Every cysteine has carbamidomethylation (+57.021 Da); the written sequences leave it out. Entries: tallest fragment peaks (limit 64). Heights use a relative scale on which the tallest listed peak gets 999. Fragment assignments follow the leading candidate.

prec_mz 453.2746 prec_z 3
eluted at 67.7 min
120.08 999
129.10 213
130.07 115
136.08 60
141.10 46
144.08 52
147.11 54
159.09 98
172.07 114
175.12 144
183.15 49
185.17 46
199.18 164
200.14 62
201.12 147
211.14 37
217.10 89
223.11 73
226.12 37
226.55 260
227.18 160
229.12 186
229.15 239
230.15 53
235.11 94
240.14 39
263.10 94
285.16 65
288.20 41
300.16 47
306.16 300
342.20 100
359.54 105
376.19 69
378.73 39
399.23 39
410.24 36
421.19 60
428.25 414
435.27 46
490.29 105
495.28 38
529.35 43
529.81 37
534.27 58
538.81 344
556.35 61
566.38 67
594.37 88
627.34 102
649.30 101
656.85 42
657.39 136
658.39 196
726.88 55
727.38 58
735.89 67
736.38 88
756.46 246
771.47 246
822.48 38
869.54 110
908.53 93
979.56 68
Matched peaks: [(147.11, "y1+"), (428.25, "y4+"), (556.35, "y5+"), (657.39, "y6+"), (756.46, "y7+"), (378.73, "y7++"), (869.54, "y8+"), (435.27, "y8++"), (263.10, "b2+"), (376.19, "b3+"), (129.10, "y1-H2O+"), (410.24, "y4-H2O+"), (235.11, "a2+"), (342.20, "internal DLL"), (120.08, "immonium F")]
Candidates, best first:
- FDLLIVTKPPSK [50%]
- FDLIIVTKPPSK [50%]
The I/L forms fit the peaks equally well.
Measured neutral mass: 1356.802 Da
Probably mixed in: NGLPAHLEQLLR (3+), giving b2+ 172.07, y1+ 175.12, b3+ 285.16, y2+ 288.20, y4+ 529.35, y5+ 658.39, y6+ 771.47, y7+ 908.53

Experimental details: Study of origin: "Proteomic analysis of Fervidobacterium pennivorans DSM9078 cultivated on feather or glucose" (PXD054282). The sample under study is from Fervidobacterium pennivorans DSM 9078. The proteins underwent trypsin digestion. Spectrometer: Orbitrap Exploris 480.